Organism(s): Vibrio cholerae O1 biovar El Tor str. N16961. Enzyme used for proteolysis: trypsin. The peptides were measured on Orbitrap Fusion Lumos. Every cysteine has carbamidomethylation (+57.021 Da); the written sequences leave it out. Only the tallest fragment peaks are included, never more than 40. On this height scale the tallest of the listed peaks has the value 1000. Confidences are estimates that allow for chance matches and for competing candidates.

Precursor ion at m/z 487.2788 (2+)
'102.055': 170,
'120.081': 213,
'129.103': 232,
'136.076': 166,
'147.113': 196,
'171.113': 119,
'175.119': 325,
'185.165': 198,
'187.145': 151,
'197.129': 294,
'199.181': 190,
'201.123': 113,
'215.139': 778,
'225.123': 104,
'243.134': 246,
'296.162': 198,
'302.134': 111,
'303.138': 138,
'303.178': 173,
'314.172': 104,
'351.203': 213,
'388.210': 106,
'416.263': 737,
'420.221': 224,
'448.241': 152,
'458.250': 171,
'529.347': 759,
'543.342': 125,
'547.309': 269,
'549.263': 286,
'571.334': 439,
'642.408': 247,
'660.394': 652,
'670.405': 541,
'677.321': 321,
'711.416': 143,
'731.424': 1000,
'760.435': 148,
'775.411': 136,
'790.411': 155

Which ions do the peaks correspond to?
a1 (102.055) | y1 (175.119) | a2 (215.139) | b2-H2O (225.123) | b2 (243.134) | b3-H2O (296.162) | y2 (303.178) | b3 (314.172) | y3 (416.263) | y4 (529.347) | y5 (660.394) | y6 (731.424)

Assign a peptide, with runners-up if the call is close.
ELAMILQR
Confidence: very high, 99%

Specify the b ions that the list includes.
b2 and b3.

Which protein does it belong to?
Ribosome-binding factor A (rbfA, Q9KU79), residues 18 to 25.

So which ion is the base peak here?
That's y6 at m/z 731.424, in other words the last 6 residues (AMILQR), charge 1+.